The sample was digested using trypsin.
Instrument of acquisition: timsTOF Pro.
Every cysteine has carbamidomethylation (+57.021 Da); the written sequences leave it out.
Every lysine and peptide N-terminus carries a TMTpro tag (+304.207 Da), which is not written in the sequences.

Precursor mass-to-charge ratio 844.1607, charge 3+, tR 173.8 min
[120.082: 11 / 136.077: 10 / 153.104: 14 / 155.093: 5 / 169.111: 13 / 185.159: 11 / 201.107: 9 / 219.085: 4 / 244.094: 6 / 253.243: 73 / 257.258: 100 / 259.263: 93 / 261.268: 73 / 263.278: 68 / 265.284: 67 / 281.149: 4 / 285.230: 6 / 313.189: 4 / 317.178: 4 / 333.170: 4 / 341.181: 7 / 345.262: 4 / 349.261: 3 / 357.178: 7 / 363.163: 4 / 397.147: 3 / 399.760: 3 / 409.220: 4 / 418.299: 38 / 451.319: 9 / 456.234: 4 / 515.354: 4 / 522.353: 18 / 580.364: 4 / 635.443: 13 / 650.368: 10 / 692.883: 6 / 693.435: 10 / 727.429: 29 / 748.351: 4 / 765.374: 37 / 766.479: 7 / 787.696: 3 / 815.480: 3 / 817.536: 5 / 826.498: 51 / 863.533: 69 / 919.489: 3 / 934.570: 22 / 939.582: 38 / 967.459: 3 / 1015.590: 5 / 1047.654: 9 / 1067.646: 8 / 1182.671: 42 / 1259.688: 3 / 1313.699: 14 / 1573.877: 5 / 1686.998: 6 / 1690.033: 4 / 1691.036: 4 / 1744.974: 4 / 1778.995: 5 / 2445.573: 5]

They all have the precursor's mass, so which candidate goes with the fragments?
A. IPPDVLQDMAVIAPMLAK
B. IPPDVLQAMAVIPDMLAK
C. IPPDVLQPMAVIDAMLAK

A. Matched fragment ions of the b and y series: 15 for A, 10 for B and 10 for C.

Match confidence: confident, 99%
Fragment ions: y(5) = 863.533 | b(5) = 826.498 | b(8) = 1182.671 | b(6) = 939.582 | b(1) = 418.299 | b(4) = 727.429 | y(6) = 934.570 | y(2) = 522.353 | b(9) = 1313.699 | y(3) = 635.443 | y(1) = 451.319 | y(7) = 1047.654 | b(7) = 1067.646 | y(4) = 766.479 | internal LQD = 357.178 | y(12)-H2O = 1573.877 | b(2) = 515.354